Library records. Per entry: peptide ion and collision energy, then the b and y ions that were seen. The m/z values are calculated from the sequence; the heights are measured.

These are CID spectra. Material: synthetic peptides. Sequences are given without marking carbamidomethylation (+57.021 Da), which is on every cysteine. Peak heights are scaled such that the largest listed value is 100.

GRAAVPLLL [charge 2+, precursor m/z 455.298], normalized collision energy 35
245.186 9 y2
333.208 3 b7++
356.204 5 b4
389.750 100 b8++
665.409 17 b7
778.493 10 b8

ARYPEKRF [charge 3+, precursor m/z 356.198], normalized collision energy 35
166.086 6 y1
225.645 24 y3++
228.146 24 b2
244.634 6 b4++
309.156 9 b5++
322.187 29 y2
338.692 29 y5++
391.209 100 b3
420.224 15 y6++
450.282 82 y3
451.254 38 b7++
498.275 9 y7++
579.325 18 y4
617.304 35 b5
676.378 3 y5

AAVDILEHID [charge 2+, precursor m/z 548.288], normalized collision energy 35
242.150 13 b3
247.129 14 y2
357.177 21 b4
370.203 1 y6++
384.188 41 y3
425.227 34 b8++
427.716 5 y7++
470.261 55 b5
477.251 78 y8++
481.769 53 b9++
513.230 74 y4
583.345 46 b6
626.314 100 y5
712.388 34 b7
739.398 33 y6
849.446 97 b8
854.425 84 y7
953.494 39 y8
962.531 22 b9
1024.531 1 y9

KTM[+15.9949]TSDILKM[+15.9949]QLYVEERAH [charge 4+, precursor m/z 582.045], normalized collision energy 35
227.114 5 y2
230.150 2 b2
239.620 2 b4++
247.461 3 y6+++
256.632 10 y4++
283.136 3 b5++
321.154 8 y5++
339.510 3 y8+++
340.650 3 b6++
370.688 21 y6++
377.185 2 b3
382.196 7 y9+++
383.215 10 y3
394.535 3 b10+++
397.192 7 b7++
431.208 5 y10+++
437.221 7 b11+++
452.220 20 y7++
453.734 8 b8++
473.906 10 y11+++
474.916 13 b12+++
478.233 8 b4
508.762 11 y8++
511.601 11 y12+++
512.258 34 y4
517.781 20 b9++
529.270 8 b13+++
549.296 62 y13+++
562.293 64 b14+++
565.265 25 b5
572.791 26 y9++
587.638 3 y14+++
591.299 8 b10++
605.307 11 b15+++
616.649 16 y15+++
641.300 87 y5
646.309 39 y10++
648.322 10 b16+++
650.331 11 y16+++
655.328 71 b11++
680.292 51 b6
699.343 20 y17+++
700.355 11 b17+++
710.356 26 y11++
711.870 100 b12++
724.034 57 b18+++
733.026 49 y18+++
740.369 71 y6
766.898 23 y12++
793.376 72 b7
823.440 5 y13++
842.936 15 b14++
880.954 3 y14++
903.432 25 y7
906.460 21 b8
907.457 16 b15++
924.470 3 y15++
971.979 3 b16++
974.993 3 y16++
1016.516 3 y8
1034.555 5 b9

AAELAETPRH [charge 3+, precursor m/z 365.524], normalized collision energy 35
143.081 12 b2
255.643 3 y4++
272.124 3 b3
312.178 4 y2
320.164 2 y5++
355.683 9 y6++
385.208 2 b4
409.231 3 y3
412.225 18 y7++
476.746 100 y8++
510.278 2 y4
512.265 10 y9++
585.288 1 b6
639.321 1 y5
710.358 2 y6

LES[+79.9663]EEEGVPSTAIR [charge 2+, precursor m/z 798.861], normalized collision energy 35
460.288 1 y4
547.320 1 y5
644.373 100 y6
668.217 2 b5
742.319 2 y13++
743.441 3 y7
854.282 1 b7
929.505 5 y9
953.350 16 b8
1058.548 3 y10

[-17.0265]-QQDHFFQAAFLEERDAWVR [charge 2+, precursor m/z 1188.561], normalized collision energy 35
460.267 4 y3
492.184 19 b4
531.304 100 y4
639.252 21 b5
646.331 17 y5
658.807 2 b11++
696.357 2 y11++
786.321 21 b6
787.849 17 b13++
795.905 3 y13++
802.432 15 y6
865.900 2 b14++
869.439 11 y14++
914.379 34 b7
923.413 6 b15++
931.474 28 y7
942.973 4 y15++
958.932 2 b16++
985.416 20 b8
1051.971 12 b17++
1056.453 15 b9
1060.517 20 y8
1069.016 1 y17++
1133.045 2 y18++
1173.601 4 y9
1203.522 7 b10
1316.606 7 b11
1320.670 4 y10
1391.707 2 y11
1445.648 17 b12
1462.744 3 y12
1574.691 13 b13
1590.802 2 y13
1730.792 2 b14
1845.819 21 b15
1916.856 1 b16

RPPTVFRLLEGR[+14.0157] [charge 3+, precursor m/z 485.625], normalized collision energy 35
189.135 5 y1
226.634 2 b4++
244.645 1 y4++
246.156 51 y2
254.161 2 b2
301.187 2 y5++
349.703 2 b6++
375.199 11 y3
379.238 2 y6++
427.753 18 b7++
452.262 7 b4
502.306 3 y8++
540.837 10 b9++
551.330 13 b5
552.830 7 y9++
601.367 49 y5
605.359 70 b10++
633.870 18 b11++
649.883 100 y11++
698.398 75 b6

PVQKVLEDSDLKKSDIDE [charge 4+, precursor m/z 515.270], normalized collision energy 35
148.060 1 y1
197.128 3 b2
263.087 4 y2
325.187 3 b3
453.282 3 b4
455.256 8 b8++
465.216 4 y12+++
474.256 100 y8++
494.284 2 b13+++
498.772 3 b9++
535.933 1 y14+++
552.350 2 b5
556.285 45 b10++
561.637 3 b15+++
575.285 9 y10++
578.230 2 y5
599.332 10 b16+++
621.318 6 y16+++
632.799 2 y11++
637.674 57 b17+++
654.341 12 y17+++
665.434 5 b6
697.320 6 y12++
706.325 3 y6
753.862 8 y13++
794.477 2 b7
803.396 2 y14++
834.420 1 y7
841.952 2 b15++
867.444 1 y15++
898.494 2 b16++

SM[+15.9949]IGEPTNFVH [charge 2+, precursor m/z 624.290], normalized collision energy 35
235.075 21 b2
255.145 2 y2
348.159 18 b3
402.214 4 y3
405.180 4 b4
507.256 7 y9++
516.257 14 y4
534.223 45 b5
580.774 1 y10++
714.357 100 y6
732.323 2 b7
843.400 9 y7
846.366 2 b8
900.421 48 y8
993.435 2 b9
1013.505 40 y9
1092.503 5 b10

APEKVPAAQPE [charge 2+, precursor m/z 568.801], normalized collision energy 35
245.113 81 y2
298.140 2 b3
373.172 4 y3
426.235 5 b4
446.748 8 b9++
495.274 6 b10++
515.246 1 y5
525.303 28 b5
533.282 12 y10++
612.299 31 y6
622.356 3 b6
693.393 5 b7
711.367 4 y7
764.430 17 b8
839.462 3 y8
892.489 100 b9
968.505 4 y9

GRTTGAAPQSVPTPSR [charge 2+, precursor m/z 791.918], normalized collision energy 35
315.178 2 b3
359.204 12 y3
416.225 2 b4
473.247 2 b5
484.762 5 y9++
544.284 10 b6
557.304 73 y5
562.296 2 b12++
615.321 22 b7
656.373 18 y6
685.357 2 y14++
712.374 2 b8
743.405 18 y7
763.408 5 y15++
840.432 10 b9
871.463 5 y8
927.464 12 b10
968.516 100 y9
1026.533 80 b11
1039.553 30 y10
1110.590 10 y11
1167.612 20 y12
1224.633 25 b13
1268.659 15 y13
1369.707 30 y14
1408.718 15 b15